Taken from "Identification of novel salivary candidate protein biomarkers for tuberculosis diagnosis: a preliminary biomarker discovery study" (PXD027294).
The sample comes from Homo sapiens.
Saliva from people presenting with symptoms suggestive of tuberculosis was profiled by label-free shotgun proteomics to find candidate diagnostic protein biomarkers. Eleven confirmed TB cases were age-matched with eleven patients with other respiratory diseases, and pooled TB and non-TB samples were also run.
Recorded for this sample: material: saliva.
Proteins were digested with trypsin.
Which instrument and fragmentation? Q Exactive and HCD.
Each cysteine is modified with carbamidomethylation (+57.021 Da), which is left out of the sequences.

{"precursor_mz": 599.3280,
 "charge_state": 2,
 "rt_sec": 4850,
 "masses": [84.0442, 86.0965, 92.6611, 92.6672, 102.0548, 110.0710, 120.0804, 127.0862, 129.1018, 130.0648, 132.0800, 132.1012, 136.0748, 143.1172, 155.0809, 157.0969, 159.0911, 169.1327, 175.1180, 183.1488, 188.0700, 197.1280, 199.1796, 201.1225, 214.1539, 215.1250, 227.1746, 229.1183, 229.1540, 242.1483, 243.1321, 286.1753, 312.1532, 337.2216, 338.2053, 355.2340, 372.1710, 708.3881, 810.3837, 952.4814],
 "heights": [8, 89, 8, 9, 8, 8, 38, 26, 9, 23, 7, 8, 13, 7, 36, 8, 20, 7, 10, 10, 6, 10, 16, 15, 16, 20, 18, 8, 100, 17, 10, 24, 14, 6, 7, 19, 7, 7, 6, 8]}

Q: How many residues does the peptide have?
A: 10 amino acid residues.

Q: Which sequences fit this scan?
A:
1. QLLLEEWGPL, 0.99

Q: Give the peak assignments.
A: {"132.1012": "y1", "229.1540": "y2", "286.1753": "y3", "242.1483": "b2", "355.2340": "b3", "337.2216": "b3-H2O", "338.2053": "b3-NH3", "708.3881": "b6-H2O", "952.4814": "b8-NH3", "214.1539": "a2", "127.0862": "internal GP-CO", "155.0809": "internal GP", "199.1796": "internal LL-CO", "227.1746": "internal LL", "243.1321": "internal LE", "84.0442": "imm E-H2O", "86.0965": "imm L/I", "102.0548": "imm E", "159.0911": "imm W"}

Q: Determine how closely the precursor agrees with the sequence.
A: Computed m/z 599.3293, giving -2.2 ppm error.